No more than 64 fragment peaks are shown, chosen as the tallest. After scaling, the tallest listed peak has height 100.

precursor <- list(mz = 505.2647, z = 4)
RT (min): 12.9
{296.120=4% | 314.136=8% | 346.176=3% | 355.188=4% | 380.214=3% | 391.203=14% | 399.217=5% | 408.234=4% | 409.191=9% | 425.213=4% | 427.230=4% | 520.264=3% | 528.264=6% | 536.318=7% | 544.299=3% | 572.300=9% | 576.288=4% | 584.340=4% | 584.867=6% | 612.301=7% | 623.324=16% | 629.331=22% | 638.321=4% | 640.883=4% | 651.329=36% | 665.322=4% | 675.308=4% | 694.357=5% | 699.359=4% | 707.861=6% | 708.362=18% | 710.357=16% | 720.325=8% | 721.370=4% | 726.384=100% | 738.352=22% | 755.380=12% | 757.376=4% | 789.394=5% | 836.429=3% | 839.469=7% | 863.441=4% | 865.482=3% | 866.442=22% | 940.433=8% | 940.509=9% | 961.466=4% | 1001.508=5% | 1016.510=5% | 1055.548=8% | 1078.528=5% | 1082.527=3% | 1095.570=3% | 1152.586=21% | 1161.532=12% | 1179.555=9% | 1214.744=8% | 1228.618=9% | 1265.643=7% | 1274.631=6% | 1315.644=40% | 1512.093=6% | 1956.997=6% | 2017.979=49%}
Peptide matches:
1. SRFPYSKPDTLPGPRKDG, probability 99%
Modified residues: none
Cleavages seen: 10 of 17
Species: Rattus norvegicus
Peak labels:
{296.120=4% [int. PDT-18] | 314.136=8% [int. PDT] | 346.176=3% [none] | 355.188=4% [y7-17(2+)] | 380.214=3% [none] | 391.203=14% [b3] | 399.217=5% [none] | 408.234=4% [int. PGPR] | 409.191=9% [none] | 425.213=4% [b7-17(2+)] | 427.230=4% [none] | 520.264=3% [none] | 528.264=6% [y10(2+)] | 536.318=7% [int. PGPRK] | 544.299=3% [none] | 572.300=9% [y5] | 576.288=4% [none] | 584.340=4% [none] | 584.867=6% [none] | 612.301=7% [y6-17] | 623.324=16% [a5] | 629.331=22% [y6] | 638.321=4% [b11-17(2+)] | 640.883=4% [none] | 651.329=36% [b5] | 665.322=4% [none] | 675.308=4% [none] | 694.357=5% [none] | 699.359=4% [none] | 707.861=6% [none] | 708.362=18% [y7-18] | 710.357=16% [a6] | 720.325=8% [b6-18] | 721.370=4% [none] | 726.384=100% [y7] | 738.352=22% [b6] | 755.380=12% [none] | 757.376=4% [y14-17(2+)] | 789.394=5% [none] | 836.429=3% [none] | 839.469=7% [y8] | 863.441=4% [none] | 865.482=3% [none] | 866.442=22% [b7] | 940.433=8% [none] | 940.509=9% [y9] | 961.466=4% [none] | 1001.508=5% [none] | 1016.510=5% [none] | 1055.548=8% [y10] | 1078.528=5% [b9] | 1082.527=3% [none] | 1095.570=3% [none] | 1152.586=21% [y11] | 1161.532=12% [b10-18] | 1179.555=9% [b10] | 1214.744=8% [none] | 1228.618=9% [none] | 1265.643=7% [none] | 1274.631=6% [b11-18] | 1315.644=40% [none] | 1512.093=6% [none] | 1956.997=6% [none] | 2017.979=49% [none]}

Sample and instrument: The sample is from Rattus norvegicus. Recorded for this sample: material: striatal slice releasate; extract: C18 microbead capture. Protease treatment was omitted before the peptides were measured. MS/MS acquired on timsTOF Pro 2.